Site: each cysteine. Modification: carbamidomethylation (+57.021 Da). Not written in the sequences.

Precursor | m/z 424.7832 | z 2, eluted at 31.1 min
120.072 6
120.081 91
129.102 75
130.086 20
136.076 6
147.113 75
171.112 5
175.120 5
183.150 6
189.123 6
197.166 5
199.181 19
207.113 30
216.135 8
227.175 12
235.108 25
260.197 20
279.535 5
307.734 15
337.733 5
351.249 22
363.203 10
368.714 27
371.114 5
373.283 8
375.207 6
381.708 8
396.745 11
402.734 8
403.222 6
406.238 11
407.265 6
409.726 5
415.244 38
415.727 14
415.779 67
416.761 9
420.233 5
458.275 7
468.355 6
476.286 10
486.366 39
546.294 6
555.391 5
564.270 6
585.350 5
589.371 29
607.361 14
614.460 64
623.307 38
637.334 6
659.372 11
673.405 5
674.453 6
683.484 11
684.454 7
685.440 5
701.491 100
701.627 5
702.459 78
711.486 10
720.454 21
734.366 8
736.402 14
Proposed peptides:
- FSKLLLK | 0.99
Modified residues: none | Calculated mass: 847.5531 Da | Precursor error: -1.5 ppm | Cleavages seen: 6 of 6 | Observed mass: 847.552 Da | Order not shown by the fragments: none
Peaks accounted for: 120.081 immonium F; 129.102 y(1)-H2O+; 130.086 y(1)-NH3+; 147.113 y(1)+; 199.181 int LL-CO; 207.113 a(2)+; 216.135 int SK; 227.175 int LL; 235.108 b(2)+; 260.197 y(2)+; 307.734 y(5)++; 351.249 y(6)++; 363.203 b(3)+; 373.283 y(3)+; 415.779 p-H2O++; 458.275 b(4)-H2O+; 468.355 y(4)-H2O+; 476.286 b(4)+; 486.366 y(4)+; 589.371 b(5)+; 614.460 y(5)+; 683.484 y(6)-H2O+; 701.491 y(6)+; 702.459 b(6)+

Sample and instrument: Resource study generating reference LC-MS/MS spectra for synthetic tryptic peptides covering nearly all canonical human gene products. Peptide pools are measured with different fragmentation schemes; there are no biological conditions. Recorded for this sample: run type: standard. The technique used to fragment the peptides was HCD. The peptides are synthetic standards.